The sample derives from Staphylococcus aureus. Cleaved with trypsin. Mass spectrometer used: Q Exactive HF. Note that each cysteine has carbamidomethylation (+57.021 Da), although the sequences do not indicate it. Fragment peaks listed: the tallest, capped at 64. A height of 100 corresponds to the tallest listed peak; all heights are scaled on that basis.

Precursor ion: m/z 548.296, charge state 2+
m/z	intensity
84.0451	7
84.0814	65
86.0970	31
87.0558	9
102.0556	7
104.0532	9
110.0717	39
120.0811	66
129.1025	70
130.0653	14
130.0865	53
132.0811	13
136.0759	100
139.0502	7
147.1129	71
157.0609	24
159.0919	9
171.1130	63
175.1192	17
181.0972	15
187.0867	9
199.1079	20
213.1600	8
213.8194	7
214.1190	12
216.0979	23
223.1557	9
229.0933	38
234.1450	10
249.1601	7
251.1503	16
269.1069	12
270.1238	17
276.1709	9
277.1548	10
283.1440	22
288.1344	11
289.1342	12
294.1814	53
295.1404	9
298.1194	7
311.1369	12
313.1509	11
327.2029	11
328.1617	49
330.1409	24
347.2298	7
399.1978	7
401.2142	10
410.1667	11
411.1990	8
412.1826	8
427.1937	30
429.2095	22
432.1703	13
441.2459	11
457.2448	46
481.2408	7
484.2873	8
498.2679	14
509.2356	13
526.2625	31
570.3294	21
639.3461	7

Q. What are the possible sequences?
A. PTNNVIYFK
Confidence: 99%
Alternatives: none close

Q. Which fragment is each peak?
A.
84.0814,K-NH3 immonium
86.0970,L/I immonium
87.0558,N immonium
120.0811,F immonium
129.1025,y1-H2O
130.0865,y1-NH3
136.0759,Y immonium
147.1129,y1
171.1130,a2
181.0972,b2-H2O
199.1079,b2
213.1600,int. VI
214.1190,int. NV
216.0979,int. TN
229.0933,int. NN
276.1709,y2-H2O
277.1548,y2-NH3
283.1440,int. YF-CO
294.1814,y2
295.1404,b3-H2O
311.1369,int. YF
313.1509,b3
327.2029,int. NVI
328.1617,int. NNV
330.1409,int. TNN
399.1978,a4
410.1667,b4-NH3
427.1937,b4
429.2095,int. TNNV
441.2459,int. NNVI
457.2448,y3
498.2679,a5
509.2356,b5-NH3
526.2625,b5
570.3294,y4
639.3461,b6

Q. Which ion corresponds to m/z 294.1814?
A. m/z 294.1814 represents y2, namely the last 2 residues (FK), charge 1+.

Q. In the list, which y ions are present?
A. y1, y2, y3 and y4.